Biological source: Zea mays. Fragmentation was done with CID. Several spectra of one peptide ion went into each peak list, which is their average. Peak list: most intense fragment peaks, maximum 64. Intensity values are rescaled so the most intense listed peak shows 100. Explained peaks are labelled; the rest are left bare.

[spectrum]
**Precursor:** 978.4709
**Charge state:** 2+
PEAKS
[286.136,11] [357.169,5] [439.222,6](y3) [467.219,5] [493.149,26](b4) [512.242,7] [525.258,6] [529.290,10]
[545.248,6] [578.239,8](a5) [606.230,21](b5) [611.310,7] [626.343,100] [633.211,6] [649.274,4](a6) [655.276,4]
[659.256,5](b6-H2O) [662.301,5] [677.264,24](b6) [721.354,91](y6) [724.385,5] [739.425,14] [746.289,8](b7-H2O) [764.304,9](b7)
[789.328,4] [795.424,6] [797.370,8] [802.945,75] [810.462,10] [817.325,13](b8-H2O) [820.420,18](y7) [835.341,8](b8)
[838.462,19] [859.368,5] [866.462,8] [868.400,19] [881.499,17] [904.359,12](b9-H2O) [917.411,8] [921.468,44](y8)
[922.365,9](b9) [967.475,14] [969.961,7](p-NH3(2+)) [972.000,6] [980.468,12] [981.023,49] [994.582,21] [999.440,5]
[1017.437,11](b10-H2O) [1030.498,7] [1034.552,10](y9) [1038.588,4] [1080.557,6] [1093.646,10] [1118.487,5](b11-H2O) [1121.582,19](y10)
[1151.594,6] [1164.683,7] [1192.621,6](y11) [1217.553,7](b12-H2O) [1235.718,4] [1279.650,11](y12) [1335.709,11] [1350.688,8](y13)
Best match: DDFDIASASITVPANTYR
Assignment confidence: confident, 99%
Molecular formula: C85H130N22O31; Calculated monoisotopic mass: 1954.9272 Da; Explained intensity: 42%; Backbone bonds with an ion: 10 of 17; Residues whose order the peaks leave open: D1-D4, P13-N15, T16-R18